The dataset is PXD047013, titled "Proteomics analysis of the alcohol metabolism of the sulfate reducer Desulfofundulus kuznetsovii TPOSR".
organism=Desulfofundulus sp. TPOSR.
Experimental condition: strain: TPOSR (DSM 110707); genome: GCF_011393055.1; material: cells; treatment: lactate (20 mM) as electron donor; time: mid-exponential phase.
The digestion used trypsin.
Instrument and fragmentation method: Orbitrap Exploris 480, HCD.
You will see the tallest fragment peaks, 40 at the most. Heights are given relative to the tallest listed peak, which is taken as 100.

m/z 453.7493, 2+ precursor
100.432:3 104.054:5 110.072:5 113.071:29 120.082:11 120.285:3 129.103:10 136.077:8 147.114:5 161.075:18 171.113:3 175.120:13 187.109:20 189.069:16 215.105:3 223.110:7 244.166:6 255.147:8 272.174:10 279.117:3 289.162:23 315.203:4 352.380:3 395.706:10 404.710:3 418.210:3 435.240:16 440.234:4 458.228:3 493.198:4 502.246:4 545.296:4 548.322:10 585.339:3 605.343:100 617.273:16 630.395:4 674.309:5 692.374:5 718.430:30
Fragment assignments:
175.120 y1
272.174 y2
435.240 y3
548.322 y4
605.343 y5
718.430 y6
189.069 b2
255.147 y2-NH3
418.210 y3-NH3
161.075 a2
171.113 internal IG
104.054 imm(M)
136.077 imm(Y)
Rank 1: GMIGIYPR (confident, 99%)
Modified residues: none | Monoisotopic mass: 905.4793 Da | Share of listed intensity explained: 54% | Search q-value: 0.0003 | Protein: Zinc metalloprotease (SAMN02745219_00297, A0A1M6B3Q4) | Location: 197-204 | Neutral mass: 905.484 Da | Residues the ladder does not order: G1-M2